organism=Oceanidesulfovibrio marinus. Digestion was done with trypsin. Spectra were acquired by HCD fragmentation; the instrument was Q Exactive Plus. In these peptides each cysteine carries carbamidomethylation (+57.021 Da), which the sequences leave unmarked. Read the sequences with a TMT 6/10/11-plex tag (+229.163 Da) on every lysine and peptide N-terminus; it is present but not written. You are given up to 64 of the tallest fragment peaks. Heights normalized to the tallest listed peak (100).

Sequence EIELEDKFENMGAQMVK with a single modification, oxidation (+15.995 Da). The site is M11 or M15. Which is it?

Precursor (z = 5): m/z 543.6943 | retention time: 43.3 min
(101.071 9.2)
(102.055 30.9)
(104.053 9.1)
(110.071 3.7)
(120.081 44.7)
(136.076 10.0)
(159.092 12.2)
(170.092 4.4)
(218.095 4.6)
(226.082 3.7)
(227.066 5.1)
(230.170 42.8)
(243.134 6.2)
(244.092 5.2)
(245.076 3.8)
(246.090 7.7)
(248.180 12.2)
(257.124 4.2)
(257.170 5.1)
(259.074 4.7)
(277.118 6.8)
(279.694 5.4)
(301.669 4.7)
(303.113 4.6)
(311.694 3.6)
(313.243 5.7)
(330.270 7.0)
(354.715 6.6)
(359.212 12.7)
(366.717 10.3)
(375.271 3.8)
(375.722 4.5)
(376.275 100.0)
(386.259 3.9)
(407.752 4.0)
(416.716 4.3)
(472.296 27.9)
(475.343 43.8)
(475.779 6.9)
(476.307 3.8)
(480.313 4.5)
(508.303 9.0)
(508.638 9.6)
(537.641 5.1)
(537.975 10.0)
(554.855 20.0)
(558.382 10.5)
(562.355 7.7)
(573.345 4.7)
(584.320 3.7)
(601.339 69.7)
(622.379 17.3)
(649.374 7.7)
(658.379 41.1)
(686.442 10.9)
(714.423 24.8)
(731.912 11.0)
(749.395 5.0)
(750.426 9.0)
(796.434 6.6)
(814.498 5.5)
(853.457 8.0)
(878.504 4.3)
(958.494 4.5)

What is seen for y4^2+ at 375.722, y3 at 622.379 and y6 at 878.504 fits M15 and does not fit M11. The modified residue is M15: EIELEDKFENMGAQM[Oxidation]VK.

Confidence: 0.99
Matched peaks:
376.275 y1
601.339 b3
120.081 imm(F)
475.343 y2
230.170 intact tag
658.379 b7^2+
102.055 imm(E)
472.296 b2
714.423 b4
622.379 y3
359.212 b1
731.912 b8^2+
686.442 y4-CH4SO
558.382 y3-CH4SO
101.071 imm(Q)
104.053 imm(M)
853.457 b10^2+
649.374 b7-H2O^2+
246.090 int NM
277.118 int FE
796.434 b9^2+
243.134 int IE
814.498 y6-CH4SO
279.694 y3-CH4SO^2+
244.092 int EN
227.066 int ED-H2O
573.345 a3
218.095 int NM-CO
303.113 int NMG
958.494 b6
375.722 y4^2+
878.504 y6
257.124 int GAQ
245.076 int ED
226.082 int EN-H2O
311.694 y3^2+